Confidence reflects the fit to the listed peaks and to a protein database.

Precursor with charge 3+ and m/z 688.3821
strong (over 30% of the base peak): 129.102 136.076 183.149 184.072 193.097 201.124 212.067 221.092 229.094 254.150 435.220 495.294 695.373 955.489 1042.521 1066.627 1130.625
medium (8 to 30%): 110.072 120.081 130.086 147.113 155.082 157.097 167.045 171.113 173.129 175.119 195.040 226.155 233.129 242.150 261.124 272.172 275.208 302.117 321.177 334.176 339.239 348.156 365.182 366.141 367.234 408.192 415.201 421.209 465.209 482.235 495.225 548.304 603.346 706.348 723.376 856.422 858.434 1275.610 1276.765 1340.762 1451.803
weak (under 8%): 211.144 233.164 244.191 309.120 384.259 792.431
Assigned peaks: y1-H2O at 129.102, y1-NH3 at 130.086, y1 at 147.113, b2-NH3 at 212.067, b2 at 229.094, internal PGV at 254.150, y2 at 275.208, internal PGM(+15.99) at 302.117, b3-NH3 at 309.120, b4-NH3 at 366.141, internal PGVI at 367.234, internal IPGM(+15.99) at 415.201, b5-NH3 at 465.209, b5 at 482.235, internal PGVIQ at 495.294, y5 at 603.346, b7-NH3 at 706.348, b7 at 723.376, y10-CH4SO at 1066.627, y10 at 1130.625, y12-CH4SO at 1276.765, y12 at 1340.762, y13-NH3 at 1451.803
Putative peptide: NNPGVIQPIPGM(+15.99)LINVDKK
Confidence in the match: 0.90
Competing matches: none
Formula: C91H155N25O27S
Calculated monoisotopic mass: 2062.1245 Da
Error: -0.0 ppm
Intensity explained: 36%
Bond coverage: 7 of 18
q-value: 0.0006
Measured neutral mass: 2062.124 Da

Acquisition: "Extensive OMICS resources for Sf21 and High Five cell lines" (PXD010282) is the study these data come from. Species in the dataset: Spodoptera frugiperda and Trichoplusia ni. The sample: strain: Sf21; material: cells; extract: tryptic peptides, high pH reversed-phase prefractionated; method: MaxQuant Andromeda peak list, HCD FTMS. The protease used was trypsin. Fragment peaks have been charge-reduced to 1+ wherever their charge could be determined.